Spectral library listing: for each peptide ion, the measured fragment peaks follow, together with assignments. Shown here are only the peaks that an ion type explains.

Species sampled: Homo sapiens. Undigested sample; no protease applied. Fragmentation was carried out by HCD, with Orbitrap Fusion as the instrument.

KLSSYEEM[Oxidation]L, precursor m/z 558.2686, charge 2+
84.045   11 [immonium E-H2O]
84.081   73 [immonium K-NH3]
86.097   78 [immonium L/I]
101.108   4 [a1]
102.055   16 [immonium E]
132.103   23 [y1]
136.076   100 [immonium Y]
215.141   12 [y2-CH4SO]
242.188   8 [b2]
279.139   16 [y2]
329.221   7 [b3]
388.120   7 [int(EEM[Oxidation]-H2O)]
406.131   4 [int(EEM[Oxidation])]
408.184   4 [y3]
416.254   5 [b4]
492.724   4 [b8^2+]
526.271   6 [precursor-CH4SO^2+]
579.318   12 [b5]
708.362   14 [b6]
837.405   15 [b7]
984.441   5 [b8]
Conf.: 99%

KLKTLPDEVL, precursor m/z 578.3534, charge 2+
84.044   10 [immonium E-H2O]
84.080   54 [immonium K-NH3]
86.096   49 [immonium L/I]
102.055   14 [immonium E]
132.102   23 [y1]
187.144   8 [int(TL-CO)]
213.087   29 [int(PD)]
215.139   8 [int(TL)]
229.118   20 [int(EV)]
231.170   27 [y2]
242.186   9 [b2]
245.077   9 [int(DE)]
342.130   43 [int(PDE)]
343.232   7 [int(LKT)]
344.146   6 [int(DEV)]
370.281   8 [b3]
441.198   19 [int(PDEV)]
454.266   14 [b8-H2O^2+]
463.272   42 [b8^2+]
503.800   10 [b9-H2O^2+]
512.806   62 [b9^2+]
556.420   8 [a5]
566.403   10 [b5-H2O]
572.294   16 [y5]
584.415   29 [b5]
796.495   8 [b7]
907.527   11 [b8-H2O]
914.523   8 [y8]
925.536   100 [b8]
1024.604   21 [b9]
1027.603   9 [y9]
Conf.: 99%

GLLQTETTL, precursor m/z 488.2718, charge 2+
84.044   6 [immonium E-H2O]
86.096   100 [immonium L/I]
102.055   5 [immonium E]
132.102   33 [y1]
143.118   8 [a2]
171.112   4 [b2]
215.139   4 [y2-H2O]
233.149   8 [y2]
564.287   4 [y5]
Conf.: 95%